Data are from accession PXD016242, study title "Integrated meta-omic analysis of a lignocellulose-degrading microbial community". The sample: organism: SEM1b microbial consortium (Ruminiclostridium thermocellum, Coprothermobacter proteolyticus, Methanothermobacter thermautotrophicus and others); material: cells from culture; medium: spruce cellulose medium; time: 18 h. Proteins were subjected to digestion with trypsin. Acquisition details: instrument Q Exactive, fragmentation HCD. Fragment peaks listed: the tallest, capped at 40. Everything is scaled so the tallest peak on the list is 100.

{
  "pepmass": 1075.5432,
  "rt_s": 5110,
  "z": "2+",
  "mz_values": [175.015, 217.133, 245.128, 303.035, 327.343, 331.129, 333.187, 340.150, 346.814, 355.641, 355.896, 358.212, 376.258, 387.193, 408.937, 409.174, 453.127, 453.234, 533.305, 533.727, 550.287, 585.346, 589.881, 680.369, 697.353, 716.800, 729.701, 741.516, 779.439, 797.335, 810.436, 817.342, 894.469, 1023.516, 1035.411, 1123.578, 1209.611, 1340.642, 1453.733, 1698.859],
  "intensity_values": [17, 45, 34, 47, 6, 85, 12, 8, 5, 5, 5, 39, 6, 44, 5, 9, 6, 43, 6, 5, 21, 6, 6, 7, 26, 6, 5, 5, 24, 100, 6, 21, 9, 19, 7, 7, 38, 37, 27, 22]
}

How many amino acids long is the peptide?
19 amino acid residues.

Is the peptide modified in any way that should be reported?
Yes, it is modified: cyclisation to pyroglutamate on the N-terminus.

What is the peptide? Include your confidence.
  (pyro)-QIDLPFLMSVEDVFSITGR (prob. 99%)

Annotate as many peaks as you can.
m/z 333.19: y3
m/z 340.15: b3
m/z 358.21: internal LPF
m/z 453.23: b4
m/z 533.31: y5
m/z 550.29: b5
m/z 680.37: y6
m/z 697.35: b6
m/z 779.44: y7
m/z 810.44: b7
m/z 894.47: y8
m/z 1023.52: y9
m/z 1209.61: y11
m/z 1340.64: y12
m/z 1453.73: y13

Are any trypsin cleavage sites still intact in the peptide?
It has none.